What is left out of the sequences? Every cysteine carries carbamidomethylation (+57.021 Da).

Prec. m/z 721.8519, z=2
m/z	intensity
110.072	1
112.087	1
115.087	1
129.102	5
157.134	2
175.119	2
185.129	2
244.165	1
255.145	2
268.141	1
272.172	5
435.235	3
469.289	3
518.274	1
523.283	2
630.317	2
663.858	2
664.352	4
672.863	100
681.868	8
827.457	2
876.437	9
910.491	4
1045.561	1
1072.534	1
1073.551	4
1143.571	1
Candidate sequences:
1. LAAGRPFNT[+79.9663]YPR [99%]
PTMs: phosphorylation on T9
Molecular formula: C62H96N19O19P
Protein: Serine/threonine-protein kinase PAK 4 (PAK4, O96013)
Protein positions: 199-210
Organism: Homo sapiens
Stretches of unproven order: L1-A2, A3-R5, P6-N8
Fragment ions:
175.119 → y1
272.172 → y2
435.235 → y3
185.129 → b2
469.289 → b5
827.457 → b8
255.145 → y2-NH3
518.274 → y4-H3PO4
876.437 → y7-H3PO4
910.491 → b9-H3PO4
1073.551 → b10-H3PO4
157.134 → a2
672.863 → prec-H3PO4^2
112.087 → Imm-R-NH3

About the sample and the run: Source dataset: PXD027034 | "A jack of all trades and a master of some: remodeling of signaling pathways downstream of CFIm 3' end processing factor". Sample organism: Homo sapiens. Sample conditions: material: cultured cells (cell line). The peptides were measured on Q Exactive HF.